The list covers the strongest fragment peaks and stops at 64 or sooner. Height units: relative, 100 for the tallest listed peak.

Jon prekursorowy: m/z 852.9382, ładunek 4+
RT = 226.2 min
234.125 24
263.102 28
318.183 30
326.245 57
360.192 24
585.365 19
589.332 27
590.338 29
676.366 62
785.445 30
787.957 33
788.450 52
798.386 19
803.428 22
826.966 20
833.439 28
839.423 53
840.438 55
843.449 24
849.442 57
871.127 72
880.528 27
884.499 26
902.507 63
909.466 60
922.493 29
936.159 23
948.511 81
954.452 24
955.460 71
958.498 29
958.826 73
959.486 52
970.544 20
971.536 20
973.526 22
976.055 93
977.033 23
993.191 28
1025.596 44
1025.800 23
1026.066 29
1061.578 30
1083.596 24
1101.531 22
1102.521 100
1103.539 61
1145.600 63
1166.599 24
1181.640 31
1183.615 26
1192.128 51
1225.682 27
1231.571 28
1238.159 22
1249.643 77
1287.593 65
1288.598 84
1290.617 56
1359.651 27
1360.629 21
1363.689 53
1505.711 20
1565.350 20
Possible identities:
* FAFGLFDLDW[Dioxidation]DVFTQHIEGAINRVPVLEK (40%)
Observed mass: 3407.724 Da
Fragment assignments: 585.365 [y5], 787.957 [y14^2], 902.507 [y16^2], 976.055 [y17^2], 1025.596 [y18^2], 1192.128 [y20^2], 1249.643 [y21^2], 833.439 [y21^3], 871.127 [y22^3], 1363.689 [y23^2], 909.466 [y23^3], 958.498 [y24^3], 798.386 [b7], 1183.615 [y20-NH3^2], 318.183 [int(FGL)], 958.826 [y24^3 M+1]

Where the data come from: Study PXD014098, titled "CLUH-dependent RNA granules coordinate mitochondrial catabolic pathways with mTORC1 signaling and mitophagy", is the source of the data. Taxon: Mus musculus. Sample details: material: primary hepatocytes; genotype: liver-specific Cluh knockout. Proteolytic enzyme: trypsin. The fragmentation method was HCD, and the measurements were made on Q Exactive.